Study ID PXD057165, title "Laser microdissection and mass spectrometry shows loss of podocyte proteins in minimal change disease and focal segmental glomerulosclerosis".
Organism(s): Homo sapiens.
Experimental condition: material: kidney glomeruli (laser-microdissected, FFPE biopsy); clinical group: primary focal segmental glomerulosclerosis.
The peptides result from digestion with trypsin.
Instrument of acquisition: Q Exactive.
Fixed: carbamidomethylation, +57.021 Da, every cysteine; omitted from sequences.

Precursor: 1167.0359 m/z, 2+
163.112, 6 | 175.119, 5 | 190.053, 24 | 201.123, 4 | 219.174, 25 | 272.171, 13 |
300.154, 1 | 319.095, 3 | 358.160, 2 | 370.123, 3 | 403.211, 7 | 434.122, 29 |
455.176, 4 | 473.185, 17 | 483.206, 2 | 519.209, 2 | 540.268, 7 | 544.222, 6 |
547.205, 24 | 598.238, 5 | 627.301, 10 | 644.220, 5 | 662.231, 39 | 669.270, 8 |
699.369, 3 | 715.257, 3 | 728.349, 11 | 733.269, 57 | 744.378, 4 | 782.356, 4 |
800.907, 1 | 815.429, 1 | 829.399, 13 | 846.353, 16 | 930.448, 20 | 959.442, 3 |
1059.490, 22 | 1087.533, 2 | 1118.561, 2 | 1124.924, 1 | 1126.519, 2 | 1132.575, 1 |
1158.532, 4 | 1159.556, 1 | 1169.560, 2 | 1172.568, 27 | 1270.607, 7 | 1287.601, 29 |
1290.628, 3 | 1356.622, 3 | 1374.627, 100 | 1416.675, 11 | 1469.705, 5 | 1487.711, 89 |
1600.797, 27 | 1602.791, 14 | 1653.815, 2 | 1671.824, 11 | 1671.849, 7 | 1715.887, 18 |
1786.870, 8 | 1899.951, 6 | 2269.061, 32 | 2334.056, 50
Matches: {"[Acetyl]-M[Oxidation]EDLDALLSDLETTTSHMPR": "99%"}
Modified residues: acetylation on the N-terminus and oxidation on M1
Calculated monoisotopic mass: 2332.0563 Da
Mass error: +0.4 ppm
Protein match: Transforming growth factor beta-1-induced transcript 1 protein (TGFB1I1, O43294)
Residues: 1-20
Taxon: Homo sapiens
Observed mass: 2332.057 Da
Residues the ladder does not order: none
Fragment ions:
163.112, 6 <?> | 175.119, 5 <y(1)+> | 190.053, 24 <b(1)+> | 201.123, 4 <int. LS> | 219.174, 25 <?> | 272.171, 13 <y(2)+> |
300.154, 1 <int. LDA> | 319.095, 3 <b(2)+> | 358.160, 2 <int. EDL> | 370.123, 3 <b(3)-CH4SO+> | 403.211, 7 <y(3)+> | 434.122, 29 <b(3)+> |
455.176, 4 <?> | 473.185, 17 <int. EDLD> | 483.206, 2 <b(4)-CH4SO+> | 519.209, 2 <a(4)+> | 540.268, 7 <y(4)+> | 544.222, 6 <?> |
547.205, 24 <b(4)+> | 598.238, 5 <b(5)-CH4SO+> | 627.301, 10 <y(5)+> | 644.220, 5 <b(5)-H2O+> | 662.231, 39 <b(5)+> | 669.270, 8 <b(6)-CH4SO+> |
699.369, 3 <?> | 715.257, 3 <b(6)-H2O+> | 728.349, 11 <y(6)+> | 733.269, 57 <b(6)+> | 744.378, 4 <?> | 782.356, 4 <b(7)-CH4SO+> |
800.907, 1 <y(14)++> | 815.429, 1 <?> | 829.399, 13 <y(7)+> | 846.353, 16 <b(7)+> | 930.448, 20 <y(8)+> | 959.442, 3 <b(8)+> |
1059.490, 22 <y(9)+> | 1087.533, 2 <?> | 1118.561, 2 <?> | 1124.924, 1 <?> | 1126.519, 2 <?> | 1132.575, 1 <?> |
1158.532, 4 <?> | 1159.556, 1 <?> | 1169.560, 2 <?> | 1172.568, 27 <y(10)+> | 1270.607, 7 <?> | 1287.601, 29 <y(11)+> |
1290.628, 3 <?> | 1356.622, 3 <y(12)-H2O+> | 1374.627, 100 <y(12)+> | 1416.675, 11 <?> | 1469.705, 5 <y(13)-H2O+> | 1487.711, 89 <y(13)+> |
1600.797, 27 <y(14)+> | 1602.791, 14 <?> | 1653.815, 2 <y(15)-H2O+> | 1671.824, 11 <?> | 1671.849, 7 <y(15)+> | 1715.887, 18 <?> |
1786.870, 8 <y(16)+> | 1899.951, 6 <y(17)+> | 2269.061, 32 <?> | 2334.056, 50 <?>